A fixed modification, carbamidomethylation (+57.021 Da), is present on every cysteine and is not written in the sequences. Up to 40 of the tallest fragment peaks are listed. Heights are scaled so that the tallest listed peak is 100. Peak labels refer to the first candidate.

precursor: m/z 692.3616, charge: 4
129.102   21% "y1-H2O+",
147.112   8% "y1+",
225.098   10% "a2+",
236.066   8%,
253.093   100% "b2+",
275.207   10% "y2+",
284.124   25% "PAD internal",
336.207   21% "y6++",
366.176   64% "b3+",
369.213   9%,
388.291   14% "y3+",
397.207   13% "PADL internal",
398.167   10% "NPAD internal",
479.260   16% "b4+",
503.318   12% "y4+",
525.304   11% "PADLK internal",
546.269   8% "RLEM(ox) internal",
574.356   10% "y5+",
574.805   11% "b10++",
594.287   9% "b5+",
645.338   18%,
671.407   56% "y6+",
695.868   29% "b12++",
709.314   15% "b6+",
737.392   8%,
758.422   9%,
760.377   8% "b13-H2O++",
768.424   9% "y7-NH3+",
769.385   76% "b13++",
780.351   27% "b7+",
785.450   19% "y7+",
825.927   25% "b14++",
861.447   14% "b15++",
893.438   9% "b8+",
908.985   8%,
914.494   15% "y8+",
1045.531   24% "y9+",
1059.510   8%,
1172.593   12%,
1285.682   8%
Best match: DHIIDDALVRLEM(ox)IAMENPADLKK (99%)
Modified residues: oxidation on M13 | Chemical formula: C119H200N32O39S2 | Monoisotopic mass: 2765.4092 Da | Protein: Ubiquitin-protein ligase E3A (UBE3A, Q05086) | Position in protein: 530-553 | Organism: Homo sapiens | Residues whose order the peaks leave open: D1-H2, V9-R10, L11-E12

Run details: Organism(s): Homo sapiens. Sample conditions: clinical group: histologically normal; time: fetal; material: heart; extract: basic reversed-phase peptide fractionation; method: basic reversed-phase fractionation, LTQ Orbitrap Elite; fraction: 14. Peptides were produced with trypsin as the protease. Fragment ions were generated by HCD.